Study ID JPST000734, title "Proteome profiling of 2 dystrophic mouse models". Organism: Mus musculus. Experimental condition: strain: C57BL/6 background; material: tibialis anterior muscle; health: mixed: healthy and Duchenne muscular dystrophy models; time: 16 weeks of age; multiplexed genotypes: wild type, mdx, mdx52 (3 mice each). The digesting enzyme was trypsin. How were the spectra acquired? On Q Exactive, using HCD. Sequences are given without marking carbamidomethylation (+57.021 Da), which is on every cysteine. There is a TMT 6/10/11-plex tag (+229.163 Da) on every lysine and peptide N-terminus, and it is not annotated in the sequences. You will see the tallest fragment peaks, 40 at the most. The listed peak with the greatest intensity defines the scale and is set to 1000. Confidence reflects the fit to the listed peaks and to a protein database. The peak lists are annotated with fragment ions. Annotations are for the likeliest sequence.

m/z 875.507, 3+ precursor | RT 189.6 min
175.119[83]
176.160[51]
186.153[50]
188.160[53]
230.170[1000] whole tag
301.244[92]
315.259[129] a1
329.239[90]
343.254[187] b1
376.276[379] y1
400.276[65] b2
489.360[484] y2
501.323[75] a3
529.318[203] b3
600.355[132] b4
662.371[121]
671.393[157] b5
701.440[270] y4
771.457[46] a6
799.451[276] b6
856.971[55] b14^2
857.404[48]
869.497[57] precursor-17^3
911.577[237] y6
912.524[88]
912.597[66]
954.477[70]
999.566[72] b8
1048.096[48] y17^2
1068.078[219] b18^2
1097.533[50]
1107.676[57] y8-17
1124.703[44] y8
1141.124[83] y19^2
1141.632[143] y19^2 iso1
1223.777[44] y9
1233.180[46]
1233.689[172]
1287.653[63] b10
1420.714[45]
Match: LGEAAQLSCQIVGRPLPDIK isolated at M+1 - highly likely, 90%
Modified residues: only the fixed ones
Theoretical neutral mass: 2622.4933 Da
Explained intensity: 80%
Species: Mus musculus
Residues the ladder does not order: L7-S8, C9-Q10, G13-R14, P15-L16, P17-D18